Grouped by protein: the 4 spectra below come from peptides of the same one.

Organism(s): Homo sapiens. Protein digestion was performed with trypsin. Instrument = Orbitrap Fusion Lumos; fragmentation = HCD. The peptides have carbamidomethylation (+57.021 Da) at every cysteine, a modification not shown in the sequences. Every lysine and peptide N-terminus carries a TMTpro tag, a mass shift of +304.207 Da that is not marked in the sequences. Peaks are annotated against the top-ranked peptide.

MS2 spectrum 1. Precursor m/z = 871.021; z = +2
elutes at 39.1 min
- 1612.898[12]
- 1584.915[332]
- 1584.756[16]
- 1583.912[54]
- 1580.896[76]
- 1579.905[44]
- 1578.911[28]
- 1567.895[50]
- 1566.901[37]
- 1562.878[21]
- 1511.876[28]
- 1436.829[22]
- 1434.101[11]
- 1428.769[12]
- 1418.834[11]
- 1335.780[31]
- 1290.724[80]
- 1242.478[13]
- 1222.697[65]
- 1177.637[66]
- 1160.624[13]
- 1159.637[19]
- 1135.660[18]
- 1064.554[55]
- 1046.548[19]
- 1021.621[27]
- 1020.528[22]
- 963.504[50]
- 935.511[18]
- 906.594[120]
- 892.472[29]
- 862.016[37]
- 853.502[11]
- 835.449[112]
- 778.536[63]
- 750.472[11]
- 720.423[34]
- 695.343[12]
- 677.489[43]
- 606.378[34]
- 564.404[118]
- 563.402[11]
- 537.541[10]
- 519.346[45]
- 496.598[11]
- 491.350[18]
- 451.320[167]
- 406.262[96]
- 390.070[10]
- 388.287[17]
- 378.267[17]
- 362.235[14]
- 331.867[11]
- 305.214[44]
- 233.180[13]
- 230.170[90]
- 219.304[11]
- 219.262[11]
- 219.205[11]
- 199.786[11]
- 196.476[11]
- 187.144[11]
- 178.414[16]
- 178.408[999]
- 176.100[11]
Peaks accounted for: tag ion at 305.214, a(1) at 378.267, b(1) at 406.262, y(1) at 451.320, a(2) at 491.350, b(2) at 519.346, y(2) at 564.404, b(3) at 606.378, y(3) at 677.489, b(4) at 720.423, y(4) at 778.536, b(5) at 835.449, parent-H2O 2+ at 862.016, b(6) at 892.472, y(6) at 906.594, a(7) at 935.511, b(7) at 963.504, y(7) at 1021.621, b(8)-H2O at 1046.548, b(8) at 1064.554, y(8) at 1135.660, b(9)-H2O at 1159.637, b(9) at 1177.637, y(9) at 1222.697, b(10) at 1290.724, y(10) at 1335.780
Leading candidate: TISNDGATILK (almost certain)

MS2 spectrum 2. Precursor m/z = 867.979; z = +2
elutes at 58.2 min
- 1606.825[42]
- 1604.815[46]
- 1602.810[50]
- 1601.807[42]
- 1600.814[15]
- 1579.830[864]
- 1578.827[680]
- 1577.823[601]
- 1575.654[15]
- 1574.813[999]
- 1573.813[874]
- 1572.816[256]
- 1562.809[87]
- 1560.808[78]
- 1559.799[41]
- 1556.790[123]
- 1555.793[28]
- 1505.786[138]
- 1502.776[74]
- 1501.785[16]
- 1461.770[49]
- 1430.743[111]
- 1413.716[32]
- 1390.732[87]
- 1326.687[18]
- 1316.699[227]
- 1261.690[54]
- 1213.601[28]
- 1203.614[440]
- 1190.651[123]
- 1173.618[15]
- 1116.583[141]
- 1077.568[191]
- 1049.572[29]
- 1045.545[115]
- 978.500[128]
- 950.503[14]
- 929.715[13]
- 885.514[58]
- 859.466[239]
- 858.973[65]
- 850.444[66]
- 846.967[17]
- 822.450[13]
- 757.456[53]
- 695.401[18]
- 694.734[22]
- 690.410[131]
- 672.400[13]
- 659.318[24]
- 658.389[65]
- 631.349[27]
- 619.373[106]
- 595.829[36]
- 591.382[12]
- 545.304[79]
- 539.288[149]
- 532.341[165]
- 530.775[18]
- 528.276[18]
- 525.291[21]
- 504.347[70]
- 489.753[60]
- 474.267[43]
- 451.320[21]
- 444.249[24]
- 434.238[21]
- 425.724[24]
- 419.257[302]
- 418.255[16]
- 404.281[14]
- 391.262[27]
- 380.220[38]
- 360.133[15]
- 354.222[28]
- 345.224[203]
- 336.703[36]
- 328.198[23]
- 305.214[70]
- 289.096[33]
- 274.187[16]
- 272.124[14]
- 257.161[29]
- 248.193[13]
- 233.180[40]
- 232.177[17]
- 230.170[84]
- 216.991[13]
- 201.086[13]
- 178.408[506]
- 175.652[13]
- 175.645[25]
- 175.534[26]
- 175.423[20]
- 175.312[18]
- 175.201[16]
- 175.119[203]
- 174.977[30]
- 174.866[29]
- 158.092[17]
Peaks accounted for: y(1)-NH3 at 158.092, y(1) at 175.119, y(2)-NH3 at 257.161, AEA internal at 272.124, y(2) at 274.187, tag ion at 305.214, y(3)-NH3 at 328.198, y(3) at 345.224, ACQ internal at 360.133, a(1) at 391.262, b(1) at 419.257, y(4) at 474.267, a(2) at 504.347, y(5)-NH3 at 528.276, b(2) at 532.341, y(5) at 545.304, a(3) at 591.382, b(3) at 619.373, y(6) at 658.389, b(4)-H2O at 672.400, b(4) at 690.410, y(7) at 757.456, a(5) at 822.450, b(5) at 850.444, parent-H2O 2+ at 858.973, parent-NH3 2+ at 859.466, y(8) at 885.514, a(6) at 950.503, b(6) at 978.500, y(9) at 1045.545, a(7) at 1049.572, b(7) at 1077.568, y(10) at 1116.583, b(8)-NH3 at 1173.618, b(8) at 1190.651, y(11) at 1203.614, b(9) at 1261.690, y(12) at 1316.699, b(10) at 1390.732, b(11) at 1461.770
Leading candidate: NISACQVIAEAVR (almost certain)

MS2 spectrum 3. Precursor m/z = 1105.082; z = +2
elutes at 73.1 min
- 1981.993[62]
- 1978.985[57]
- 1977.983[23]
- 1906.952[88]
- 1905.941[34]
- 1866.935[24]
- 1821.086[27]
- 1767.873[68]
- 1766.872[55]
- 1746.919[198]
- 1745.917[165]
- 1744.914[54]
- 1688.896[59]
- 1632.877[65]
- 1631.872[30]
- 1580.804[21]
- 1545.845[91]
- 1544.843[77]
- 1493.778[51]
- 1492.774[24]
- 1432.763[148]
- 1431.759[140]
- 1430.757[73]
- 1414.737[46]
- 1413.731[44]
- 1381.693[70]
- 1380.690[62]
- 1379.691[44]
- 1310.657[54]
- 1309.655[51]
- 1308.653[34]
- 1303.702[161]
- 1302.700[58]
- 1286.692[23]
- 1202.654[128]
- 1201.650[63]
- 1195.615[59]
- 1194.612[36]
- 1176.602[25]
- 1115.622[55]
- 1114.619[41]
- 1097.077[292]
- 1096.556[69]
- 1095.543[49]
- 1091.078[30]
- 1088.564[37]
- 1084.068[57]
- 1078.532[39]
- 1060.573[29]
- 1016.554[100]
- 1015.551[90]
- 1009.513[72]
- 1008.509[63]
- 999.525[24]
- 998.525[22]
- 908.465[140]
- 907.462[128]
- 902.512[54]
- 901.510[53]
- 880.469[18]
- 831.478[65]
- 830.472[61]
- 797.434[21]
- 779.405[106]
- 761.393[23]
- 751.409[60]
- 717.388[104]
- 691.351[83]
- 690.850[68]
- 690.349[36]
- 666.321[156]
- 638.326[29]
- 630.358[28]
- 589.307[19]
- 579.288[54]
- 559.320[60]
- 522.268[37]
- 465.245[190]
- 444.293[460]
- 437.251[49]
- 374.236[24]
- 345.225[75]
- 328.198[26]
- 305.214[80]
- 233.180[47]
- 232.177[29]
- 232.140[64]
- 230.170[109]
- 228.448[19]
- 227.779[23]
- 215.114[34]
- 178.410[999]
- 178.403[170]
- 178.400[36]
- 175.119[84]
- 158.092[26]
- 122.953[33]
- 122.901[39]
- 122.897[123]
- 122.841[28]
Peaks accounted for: y(1)-NH3 at 158.092, y(1) at 175.119, y(2)-NH3 at 215.114, y(2) at 232.140, tag ion at 305.214, y(3)-NH3 at 328.198, y(3) at 345.225, a(1) at 437.251, y(4) at 444.293, b(1) at 465.245, b(2) at 522.268, y(5) at 559.320, b(3) at 579.288, y(6) at 630.358, a(4) at 638.326, b(4) at 666.321, y(7) at 717.388, a(5) at 751.409, b(5)-H2O at 761.393, b(5) at 779.405, y(8) at 830.472, y(8) M+1 at 831.478, y(9) at 901.510, y(9) M+1 at 902.512, b(6) at 907.462, b(6) M+1 at 908.465, y(10)-NH3 at 998.525, y(10)-NH3 M+1 at 999.525, b(7) at 1008.509, b(7) M+1 at 1009.513, y(10) at 1015.551, y(10) M+1 at 1016.554, b(8) at 1095.543, y(11) at 1114.619, y(11) M+1 at 1115.622, b(9)-H2O at 1176.602, b(9) at 1194.612, y(12) at 1201.650, y(13) at 1302.700, b(10) at 1308.653, b(10) M+1 at 1309.655, b(10) M+2 at 1310.657, b(11) at 1379.691, b(11) M+1 at 1380.690, b(11) M+2 at 1381.693, y(14)-NH3 at 1413.731, y(14)-NH3 M+1 at 1414.737, y(14) at 1430.757, b(12) at 1492.774, y(18) at 1744.914
Leading candidate: CGGSIQTSVNALSADVLGR (almost certain)

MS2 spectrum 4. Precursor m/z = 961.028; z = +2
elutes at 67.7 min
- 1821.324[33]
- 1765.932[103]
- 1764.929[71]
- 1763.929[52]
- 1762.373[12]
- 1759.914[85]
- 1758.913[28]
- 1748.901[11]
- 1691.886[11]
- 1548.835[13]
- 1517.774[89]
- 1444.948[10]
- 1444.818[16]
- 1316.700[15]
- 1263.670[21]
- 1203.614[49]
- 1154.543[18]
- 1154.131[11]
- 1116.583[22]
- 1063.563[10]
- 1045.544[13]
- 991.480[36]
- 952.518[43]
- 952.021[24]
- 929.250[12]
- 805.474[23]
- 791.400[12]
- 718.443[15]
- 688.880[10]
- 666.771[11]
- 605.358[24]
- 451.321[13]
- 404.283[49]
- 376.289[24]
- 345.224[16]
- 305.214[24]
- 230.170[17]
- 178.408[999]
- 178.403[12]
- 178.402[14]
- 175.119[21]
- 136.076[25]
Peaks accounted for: y(1) at 175.119, tag ion at 305.214, y(3) at 345.224, a(1) at 376.289, b(1) at 404.283, b(3) at 605.358, b(4) at 718.443, b(5) at 805.474, parent-H2O 2+ at 952.021, parent-NH3 2+ at 952.518, y(9) at 1045.544, y(10) at 1116.583, y(11) at 1203.614, b(9) at 1263.670, y(12) at 1316.700, y(14) at 1517.774
Leading candidate: VSNISACQVIAEAVR (almost certain)

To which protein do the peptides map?
T-complex protein 1 subunit eta (CCT7, Q99832).

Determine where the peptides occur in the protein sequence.
VSNISACQVIAEAVR (23-37), NISACQVIAEAVR (25-37), TISNDGATILK (57-67), CGGSIQTSVNALSADVLGR (326-344).

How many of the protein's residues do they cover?
They account for 45 of the protein's 543 residues (8%).